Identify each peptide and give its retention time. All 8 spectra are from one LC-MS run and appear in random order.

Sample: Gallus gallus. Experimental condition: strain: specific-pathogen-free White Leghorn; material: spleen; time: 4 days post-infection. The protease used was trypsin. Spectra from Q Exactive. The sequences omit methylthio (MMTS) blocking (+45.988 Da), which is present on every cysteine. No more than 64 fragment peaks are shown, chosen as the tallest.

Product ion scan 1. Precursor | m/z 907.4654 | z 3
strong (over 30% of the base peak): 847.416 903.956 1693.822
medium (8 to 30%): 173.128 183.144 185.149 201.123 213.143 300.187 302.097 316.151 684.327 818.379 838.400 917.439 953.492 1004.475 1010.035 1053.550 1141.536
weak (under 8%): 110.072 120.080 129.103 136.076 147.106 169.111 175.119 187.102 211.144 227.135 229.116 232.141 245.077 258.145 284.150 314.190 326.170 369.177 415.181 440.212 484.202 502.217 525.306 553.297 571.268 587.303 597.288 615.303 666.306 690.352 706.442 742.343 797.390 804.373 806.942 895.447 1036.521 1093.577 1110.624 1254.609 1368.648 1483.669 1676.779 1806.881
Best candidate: SLDEGLSLVIPLDNIHSVSQQNEGR [almost certain, 99%]
Fragment matches:
  847.416 y15 2+
  903.956 y16 2+
  1693.822 y15
  1141.536 y10
  173.128 a2
  201.123 b2
  1004.475 y9
  1053.550 y19 2+
  818.379 y7
  953.492 y17 2+
  838.400 y15-H2O 2+
  302.097 int DEG
  1010.035 y18 2+
  316.151 b3
  684.327 b7-H2O
  917.439 y8
  553.297 int PLDNI
  484.202 b5-H2O
  742.343 y13 2+
  1368.648 y12
  245.077 int DE
  895.447 y16-NH3 2+
  211.144 int IP
  440.212 int PLDN
  690.352 int PLDNIH
  110.072 immonium H
  1254.609 y11
  232.141 y2
  502.217 b5
  175.119 y1
  597.288 b6-H2O
  615.303 b6
  1483.669 y13
  571.268 y10 2+
  326.170 int PLD
  1676.779 y15-NH3
  587.303 a6
  415.181 int LDEG
  258.145 int GLS
  229.116 int LD
RT: 137.2 min

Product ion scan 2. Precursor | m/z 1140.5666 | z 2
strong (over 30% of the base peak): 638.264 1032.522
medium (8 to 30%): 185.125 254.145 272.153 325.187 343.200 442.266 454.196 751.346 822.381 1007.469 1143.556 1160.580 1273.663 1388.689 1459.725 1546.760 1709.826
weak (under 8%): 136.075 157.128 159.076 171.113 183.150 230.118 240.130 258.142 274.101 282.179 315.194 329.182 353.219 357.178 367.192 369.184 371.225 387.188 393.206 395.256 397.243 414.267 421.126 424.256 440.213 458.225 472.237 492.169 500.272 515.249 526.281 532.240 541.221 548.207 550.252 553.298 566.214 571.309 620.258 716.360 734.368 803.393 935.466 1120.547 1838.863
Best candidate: LASAVEYSADIQPIALPSSCAK [almost certain, 99%]
Fragment matches:
  638.264 y6
  1032.522 y10
  751.346 y7
  822.381 y8
  1143.556 y11-NH3
  1546.760 y15
  325.187 b4-H2O
  1388.689 y13
  343.200 b4
  1709.826 y16
  1160.580 y11
  1007.469 b10
  185.125 b2
  1273.663 y12
  1459.725 y14
  442.266 b5
  254.145 b3-H2O
  282.179 int PIA
  329.182 int ASAV
  1838.863 y17
  571.309 b6
  387.188 int SAVE
  734.368 b7
  620.258 y6-H2O
  553.298 b6-H2O
  159.076 int AS
  1120.547 b11
  424.256 b5-H2O
  274.101 int SAD
  716.360 b7-H2O
  803.393 b8-H2O
  136.075 immonium Y
  171.113 int AV
  935.466 y9
  357.178 int DIQ
RT: 126.5 min

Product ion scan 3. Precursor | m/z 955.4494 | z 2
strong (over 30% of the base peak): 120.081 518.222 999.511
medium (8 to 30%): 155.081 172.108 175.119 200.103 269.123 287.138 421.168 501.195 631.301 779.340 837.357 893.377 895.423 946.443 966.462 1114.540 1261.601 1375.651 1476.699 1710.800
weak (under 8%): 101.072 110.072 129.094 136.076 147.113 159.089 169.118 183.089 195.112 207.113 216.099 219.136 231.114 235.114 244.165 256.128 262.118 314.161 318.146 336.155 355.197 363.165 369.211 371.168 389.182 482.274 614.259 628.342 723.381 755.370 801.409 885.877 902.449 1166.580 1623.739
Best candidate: QASFTNFDPTGLLPPCR [almost certain, 99%]
Fragment matches:
  999.511 y9
  518.222 y4
  120.081 immonium F
  1114.540 y10
  1375.651 y12
  1476.699 y13
  1261.601 y11
  946.443 parent-H2O 2+
  200.103 b2
  631.301 y5
  501.195 y4-NH3
  175.119 y1
  269.123 b3-H2O
  172.108 a2
  421.168 y3
  893.377 b8-H2O
  287.138 b3
  779.340 b7-NH3
  1710.800 y15
  801.409 y7
  101.072 a1
  369.211 int PTGL
  318.146 int SFT-H2O
  216.099 int TN
  363.165 int FTN
  256.128 int PTG
  195.112 int PP
  336.155 int SFT
  262.118 int NF
RT: 147.8 min

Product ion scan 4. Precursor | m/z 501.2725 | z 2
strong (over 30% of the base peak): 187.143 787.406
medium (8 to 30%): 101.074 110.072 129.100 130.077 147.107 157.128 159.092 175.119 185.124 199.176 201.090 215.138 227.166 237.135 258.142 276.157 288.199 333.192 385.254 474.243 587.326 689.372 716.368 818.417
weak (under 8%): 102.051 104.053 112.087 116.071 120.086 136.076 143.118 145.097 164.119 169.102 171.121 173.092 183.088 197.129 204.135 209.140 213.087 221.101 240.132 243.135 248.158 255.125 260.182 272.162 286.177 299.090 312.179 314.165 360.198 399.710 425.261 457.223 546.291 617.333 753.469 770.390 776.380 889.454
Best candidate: TLAEINANR [almost certain, 99%]
Fragment matches:
  187.143 a2
  787.406 y7
  215.138 b2
  175.119 y1
  587.326 y5
  716.368 y6
  474.243 y4
  286.177 b3
  360.198 y3
  197.129 b2-H2O
  112.087 immonium R-NH3
  243.135 int EI
RT: 38.7 min

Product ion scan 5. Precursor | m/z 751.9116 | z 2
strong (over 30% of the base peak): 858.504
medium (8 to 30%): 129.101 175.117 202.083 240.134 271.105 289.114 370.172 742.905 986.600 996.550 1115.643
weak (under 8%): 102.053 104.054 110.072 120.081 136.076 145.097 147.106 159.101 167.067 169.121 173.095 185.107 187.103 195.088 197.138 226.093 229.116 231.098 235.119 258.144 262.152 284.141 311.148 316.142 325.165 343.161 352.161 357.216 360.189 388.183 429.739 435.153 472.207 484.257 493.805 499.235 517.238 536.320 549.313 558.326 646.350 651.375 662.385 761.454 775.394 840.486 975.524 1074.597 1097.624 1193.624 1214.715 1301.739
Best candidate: SNSVEKPVSSLLSR [almost certain, 99%]
Fragment matches:
  858.504 y8
  1115.643 y10
  986.600 y9
  289.114 b3
  271.105 b3-H2O
  240.134 int EK-H2O
  202.083 b2
  370.172 b4-H2O
  175.117 y1
  742.905 parent-H2O 2+
  651.375 y12 2+
  493.805 y9 2+
  662.385 y6
  258.144 int EK
  1214.715 y11
  388.183 b4
  1301.739 y12
  761.454 y7
  360.189 a4
  1097.624 y10-H2O
  558.326 y10 2+
  262.152 y2
  357.216 int VEK
RT: 66.5 min

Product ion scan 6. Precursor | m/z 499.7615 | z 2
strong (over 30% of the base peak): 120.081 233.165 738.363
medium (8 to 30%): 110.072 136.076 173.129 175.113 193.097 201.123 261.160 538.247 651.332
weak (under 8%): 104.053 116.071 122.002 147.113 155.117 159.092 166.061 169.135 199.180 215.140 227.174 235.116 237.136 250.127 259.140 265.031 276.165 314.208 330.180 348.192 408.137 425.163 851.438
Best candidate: FLSILCTR [almost certain, 99%]
Fragment matches:
  120.081 immonium F
  738.363 y6
  233.165 a2
  538.247 y4
  173.129 int LS-CO
  261.160 b2
  201.123 int LS
  651.332 y5
  425.163 y3
  259.140 y2-NH3
  330.180 b3-H2O
  408.137 y3-NH3
  348.192 b3
  314.208 int LSI
  199.180 int IL-CO
  276.165 y2
  227.174 int IL
RT: 121.9 min

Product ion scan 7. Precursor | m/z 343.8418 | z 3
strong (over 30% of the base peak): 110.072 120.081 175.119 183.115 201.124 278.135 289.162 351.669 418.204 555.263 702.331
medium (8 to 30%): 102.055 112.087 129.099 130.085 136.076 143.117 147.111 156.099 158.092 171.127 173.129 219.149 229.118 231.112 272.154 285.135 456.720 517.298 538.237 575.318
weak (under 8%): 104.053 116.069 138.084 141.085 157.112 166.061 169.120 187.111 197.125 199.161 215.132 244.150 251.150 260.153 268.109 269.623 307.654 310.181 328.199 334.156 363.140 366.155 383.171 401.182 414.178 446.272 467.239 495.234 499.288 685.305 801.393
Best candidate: VEVFHENR [almost certain, 99%]
Fragment matches:
  278.135 y4 2+
  120.081 immonium F
  201.124 a2
  110.072 immonium H
  555.263 y4
  418.204 y3
  702.331 y5
  175.119 y1
  289.162 y2
  351.669 y5 2+
  102.055 immonium E
  285.135 int FH
  229.118 b2
  456.720 y7-H2O 2+
  158.092 y1-NH3
  112.087 immonium R-NH3
  538.237 y4-NH3
  414.178 int FHE
  401.182 y3-NH3
  685.305 y5-NH3
  269.623 y4-NH3 2+
  801.393 y6
RT: 31.6 min

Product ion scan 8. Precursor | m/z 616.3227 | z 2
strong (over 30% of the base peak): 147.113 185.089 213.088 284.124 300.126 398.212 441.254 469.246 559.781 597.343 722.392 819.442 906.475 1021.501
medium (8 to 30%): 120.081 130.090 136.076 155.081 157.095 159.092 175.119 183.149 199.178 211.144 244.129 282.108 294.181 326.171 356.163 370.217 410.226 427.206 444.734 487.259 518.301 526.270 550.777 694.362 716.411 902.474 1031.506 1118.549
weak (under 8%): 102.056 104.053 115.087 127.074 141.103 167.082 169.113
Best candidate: IPDSPPTMVFK [almost certain, 99%]
Fragment matches:
  819.442 y7
  213.088 int PD
  906.475 y8
  1021.501 y9
  559.781 y10 2+
  722.392 y6
  147.113 y1
  410.226 y7 2+
  120.081 immonium F
  294.181 y2
  1118.549 y10
  444.734 y8-H2O 2+
  183.149 a2
  526.270 int PPTMV
  550.777 y10-H2O 2+
  211.144 b2
  326.171 b3
  104.053 immonium M
RT: 87.7 min